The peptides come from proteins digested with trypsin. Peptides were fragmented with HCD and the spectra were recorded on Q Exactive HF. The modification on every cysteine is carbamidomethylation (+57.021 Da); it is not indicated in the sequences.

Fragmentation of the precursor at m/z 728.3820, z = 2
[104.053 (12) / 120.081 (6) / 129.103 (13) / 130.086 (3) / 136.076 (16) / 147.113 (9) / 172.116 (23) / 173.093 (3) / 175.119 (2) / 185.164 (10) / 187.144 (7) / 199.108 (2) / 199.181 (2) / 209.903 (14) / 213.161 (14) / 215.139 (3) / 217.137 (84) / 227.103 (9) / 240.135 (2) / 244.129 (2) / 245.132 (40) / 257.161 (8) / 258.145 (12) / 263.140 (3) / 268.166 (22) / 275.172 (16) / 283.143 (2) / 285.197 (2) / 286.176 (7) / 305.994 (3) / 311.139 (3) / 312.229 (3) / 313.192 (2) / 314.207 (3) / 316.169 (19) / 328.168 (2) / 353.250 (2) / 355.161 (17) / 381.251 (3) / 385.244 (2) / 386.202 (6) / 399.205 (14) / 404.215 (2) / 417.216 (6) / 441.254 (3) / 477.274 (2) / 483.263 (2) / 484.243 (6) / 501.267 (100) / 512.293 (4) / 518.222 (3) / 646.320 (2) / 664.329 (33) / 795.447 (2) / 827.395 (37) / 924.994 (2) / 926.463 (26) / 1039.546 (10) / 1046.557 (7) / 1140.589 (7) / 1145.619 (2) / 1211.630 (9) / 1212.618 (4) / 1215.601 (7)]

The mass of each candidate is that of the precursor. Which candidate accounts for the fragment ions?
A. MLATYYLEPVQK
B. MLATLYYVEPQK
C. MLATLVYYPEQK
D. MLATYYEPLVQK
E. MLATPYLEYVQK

Answer: C

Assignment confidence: 99%
Fragment matches: 147.113 y1+; 275.172 y2+; 404.215 y3+; 501.267 y4+; 664.329 y5+; 827.395 y6+; 926.463 y7+; 1039.546 y8+; 1140.589 y9+; 1211.630 y10+; 245.132 b2+; 316.169 b3+; 417.216 b4+; 129.103 y1-H2O+; 130.086 y1-NH3+; 257.161 y2-H2O+; 258.145 y2-NH3+; 386.202 y3-H2O+; 484.243 y4-NH3+; 646.320 y5-H2O+; 399.205 b4-H2O+; 512.293 b5-H2O+; 217.137 a2+; 173.093 internal AT; 185.164 internal LV-CO; 187.144 internal TL-CO; 199.108 internal PE-CO; 213.161 internal LV; 215.139 internal TL; 227.103 internal PE; 263.140 internal VY; 268.166 internal LAT-H2O; 286.176 internal LAT; 314.207 internal TLV; 355.161 internal PEQ; 385.244 internal ATLV; 477.274 internal TLVY; 518.222 internal YPEQ; 104.053 Imm-M; 136.076 Imm-Y